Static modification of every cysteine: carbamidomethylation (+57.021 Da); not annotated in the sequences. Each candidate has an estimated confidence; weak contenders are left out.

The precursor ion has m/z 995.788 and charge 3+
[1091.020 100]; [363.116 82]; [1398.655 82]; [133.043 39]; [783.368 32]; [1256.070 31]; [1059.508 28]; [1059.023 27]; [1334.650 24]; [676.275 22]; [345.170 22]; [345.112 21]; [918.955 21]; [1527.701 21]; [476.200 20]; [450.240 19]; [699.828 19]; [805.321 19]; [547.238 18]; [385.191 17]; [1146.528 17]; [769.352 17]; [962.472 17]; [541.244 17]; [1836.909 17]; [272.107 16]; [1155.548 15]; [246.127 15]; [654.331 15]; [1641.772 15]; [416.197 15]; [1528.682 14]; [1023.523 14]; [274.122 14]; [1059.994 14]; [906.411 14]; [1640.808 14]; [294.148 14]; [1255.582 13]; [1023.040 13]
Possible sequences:
#1 MACLAEEPCSPVLEPFTFHGFDGVM(+15.99)K, probability 90%
PTMs: oxidation on M25; Molecular formula: C132H197N31O40S4; Calculated mass: 2984.3217 Da; Bonds covered: 14 of 25; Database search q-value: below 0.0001; Neutral mass: 2984.342 Da; Residues the ladder does not order: M1-C3, P8-C9, P11-V12, P15-F18, G20-D22, G23-V24, M25-K26
What each peak is:
[1091.020 100] (y19^2+); [363.116 82] (b3); [1398.655 82] (y12); [133.043 39] (immonium C(cam)); [783.368 32] (unknown); [1256.070 31] (unknown); [1059.508 28] (unknown); [1059.023 27] (unknown); [1334.650 24] (y12-CH4SO); [676.275 22] (b6); [345.170 22] (unknown); [345.112 21] (unknown); [918.955 21] (y16^2+); [1527.701 21] (y13); [476.200 20] (b4); [450.240 19] (y4); [699.828 19] (y12^2+); [805.321 19] (b7); [547.238 18] (b5); [385.191 17] (unknown); [1146.528 17] (y20-H2O^2+); [769.352 17] (y7); [962.472 17] (y17^2+); [541.244 17] (int(PCSPV)); [1836.909 17] (y16); [272.107 16] (unknown); [1155.548 15] (y20^2+); [246.127 15] (int(CL-CO)); [654.331 15] (int(PCSPVL)); [1641.772 15] (unknown); [416.197 15] (int(ACLA)); [1528.682 14] (unknown); [1023.523 14] (unknown); [274.122 14] (int(CL)); [1059.994 14] (unknown); [906.411 14] (y8); [1640.808 14] (y14); [294.148 14] (y2); [1255.582 13] (y22^2+); [1023.040 13] (unknown)

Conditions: The specimen is from Scophthalmus maximus. Sample conditions: material: liver lipid droplets; time: 48 hours post-injection; treatment: PBS injection (control). The proteins had been digested by trypsin. Fragmentation by HCD; spectra measured on Q Exactive HF.